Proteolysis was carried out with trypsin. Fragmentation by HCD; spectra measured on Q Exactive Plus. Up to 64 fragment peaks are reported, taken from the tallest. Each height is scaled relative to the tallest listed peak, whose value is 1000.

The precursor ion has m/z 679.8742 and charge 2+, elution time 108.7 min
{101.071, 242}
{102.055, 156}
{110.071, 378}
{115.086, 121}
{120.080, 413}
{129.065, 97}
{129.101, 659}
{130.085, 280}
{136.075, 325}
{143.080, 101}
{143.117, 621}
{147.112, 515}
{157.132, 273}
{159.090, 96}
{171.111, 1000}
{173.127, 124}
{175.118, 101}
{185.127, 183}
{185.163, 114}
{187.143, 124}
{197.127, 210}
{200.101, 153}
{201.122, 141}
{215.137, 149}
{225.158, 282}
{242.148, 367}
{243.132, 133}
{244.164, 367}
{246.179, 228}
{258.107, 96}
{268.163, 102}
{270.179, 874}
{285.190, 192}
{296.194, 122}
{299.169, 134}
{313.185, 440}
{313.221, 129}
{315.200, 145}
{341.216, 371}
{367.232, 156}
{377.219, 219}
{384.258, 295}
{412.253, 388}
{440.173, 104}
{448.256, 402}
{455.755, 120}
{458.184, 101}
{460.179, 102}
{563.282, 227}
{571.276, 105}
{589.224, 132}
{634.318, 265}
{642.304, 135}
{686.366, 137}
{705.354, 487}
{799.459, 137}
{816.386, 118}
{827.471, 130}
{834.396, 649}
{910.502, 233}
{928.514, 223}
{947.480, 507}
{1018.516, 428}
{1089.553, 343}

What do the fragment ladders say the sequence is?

Given a precursor m/z of 679.8742 and a charge of 2+, the neutral mass equals 1357.734 Da.

Here is the y series, read from the C-terminus and starting from water plus a proton (19.018):
y1 147.112: +128.094 = K
y2 246.179: +99.067 = V
y3 377.219: +131.040 = M
y4 448.256: +71.037 = A
y5 563.282: +115.026 = D
y6 634.318: +71.036 = A
y7 705.354: +71.036 = A
y8 834.396: +129.042 = E
y9 947.480: +113.084 = L/I
y10 1018.516: +71.036 = A
y11 1089.553: +71.037 = A
How far from the last y ion to MH+? 269.19 = a gap that may be L/I + R (this step gives no order)

Take a proton (1.007) as the start and read the b series from the N-terminus:
b2 171.111: +170.104 = a gap that may be A + V, or G + L/I (this step gives no order)
b3 270.179: +99.068 = V
b4 341.216: +71.037 = A
b5 412.253: +71.037 = A

That gives [gap 170.104]VAALEAADAMVK; these steps do not settle the rest. Mass does not tell L from I, so L stands for either.

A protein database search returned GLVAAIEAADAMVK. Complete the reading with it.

GL weighs 170.106, for the gap of 170.104.
Its calculated mass is 1357.728 Da, and the precursor gives 1357.734.

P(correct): 0.99
Fragment ions:
imm E 102.055
y1-H2O 129.101
y1-NH3 130.085
a2 143.117
y1 147.112
int(AI-CO) 157.132
b2 171.111
int(AI) 185.127
int(IE-CO) 215.137
int(VAA) 242.148
int(IE) 243.132
y2 246.179
int(AAD) 258.107
b3 270.179
a4 313.221
b4 341.216
y3 377.219
a5 384.258
b5 412.253
y4 448.256
y5 563.282
y6 634.318
y7 705.354
y8-H2O 816.386
y8 834.396
y9 947.480
y10 1018.516
y11 1089.553
Likely also present: AAISRGSLATLAQLEELAPK [z=3] - b2 143.080, y2 244.164, y3 315.200, y6 686.366, b9 827.471, b10 928.514